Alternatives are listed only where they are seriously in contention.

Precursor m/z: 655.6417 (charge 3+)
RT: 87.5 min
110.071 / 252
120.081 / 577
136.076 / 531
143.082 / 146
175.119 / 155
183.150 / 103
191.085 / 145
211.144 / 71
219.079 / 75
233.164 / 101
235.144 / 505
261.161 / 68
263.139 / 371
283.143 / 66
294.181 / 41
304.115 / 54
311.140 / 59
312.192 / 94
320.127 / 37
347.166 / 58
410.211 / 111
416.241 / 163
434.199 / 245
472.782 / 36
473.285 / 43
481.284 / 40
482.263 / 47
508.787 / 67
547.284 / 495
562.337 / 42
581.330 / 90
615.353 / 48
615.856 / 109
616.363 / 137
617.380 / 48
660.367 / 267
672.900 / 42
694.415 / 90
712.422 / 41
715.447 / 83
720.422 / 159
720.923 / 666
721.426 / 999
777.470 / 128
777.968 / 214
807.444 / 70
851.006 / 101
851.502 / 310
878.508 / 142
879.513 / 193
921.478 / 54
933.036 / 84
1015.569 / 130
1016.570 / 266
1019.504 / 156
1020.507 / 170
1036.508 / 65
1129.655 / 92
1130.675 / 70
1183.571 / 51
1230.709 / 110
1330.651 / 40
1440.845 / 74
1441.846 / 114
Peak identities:
  175.119 y1
  347.166 y3
  434.199 y4
  547.284 y5
  660.367 y6
  921.478 y8
  1036.508 y9
  1183.571 y10
  1330.651 y11
  219.079 b2
  320.127 b3
  191.085 a2
  304.115 internal TSD
  120.081 imm F
Proposed peptide: SMTSDIFFDNFIISGDR
Confidence in the match: near certain
Theoretical neutral mass: 1963.8986 Da
Intensity explained: 23%
Backbone bonds with an ion: 11 of 16
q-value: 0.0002
Species: Mus musculus
Termini: one end was not made by the enzyme

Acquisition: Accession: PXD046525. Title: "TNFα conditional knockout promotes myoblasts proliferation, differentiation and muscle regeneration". Sample organism: Mus musculus. Proteolytic enzyme: trypsin. Peptides were fragmented with HCD and the spectra were recorded on Orbitrap Exploris 480.